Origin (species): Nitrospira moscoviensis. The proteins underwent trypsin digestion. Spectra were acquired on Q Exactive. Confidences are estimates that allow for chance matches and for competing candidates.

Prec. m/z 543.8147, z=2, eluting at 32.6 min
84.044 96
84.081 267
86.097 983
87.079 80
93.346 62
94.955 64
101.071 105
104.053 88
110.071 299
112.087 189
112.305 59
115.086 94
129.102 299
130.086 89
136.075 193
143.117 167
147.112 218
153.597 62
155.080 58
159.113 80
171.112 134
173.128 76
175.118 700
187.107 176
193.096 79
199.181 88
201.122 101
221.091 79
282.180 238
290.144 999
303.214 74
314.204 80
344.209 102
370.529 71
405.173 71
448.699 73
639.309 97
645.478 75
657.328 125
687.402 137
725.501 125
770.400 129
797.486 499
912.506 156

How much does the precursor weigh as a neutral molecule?
(m/z − 1.00728) × 2 = 1085.615 Da.

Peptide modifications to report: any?
No, nothing to report.

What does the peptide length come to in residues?
Length: 9 residues.

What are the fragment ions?
mz,ion
175.12,y1 +R
290.14,y2 +D
405.17,y3 +D
187.11,b2 +VS
797.49,b7
912.51,b8 +D
657.33,y5-NH3
282.18,b3-H2O
159.11,a2
173.13,SL-CO internal
201.12,SL internal
314.20,SLL internal
86.10,immonium L/I
112.09,immonium R-NH3

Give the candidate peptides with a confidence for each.
VSLLIRDDR
Conf.: 0.99

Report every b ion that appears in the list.
b2, b7 and b8.

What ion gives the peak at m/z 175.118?
For m/z 175.118, the assignment is y1: the last residue (R), charge 1+.

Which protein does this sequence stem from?
SMP-30/Gluconolactonase/LRE-like region domain-containing protein (NITMOv2_0667, A0A0K2G820), residues 187 to 195.

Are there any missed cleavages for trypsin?
1, after R6.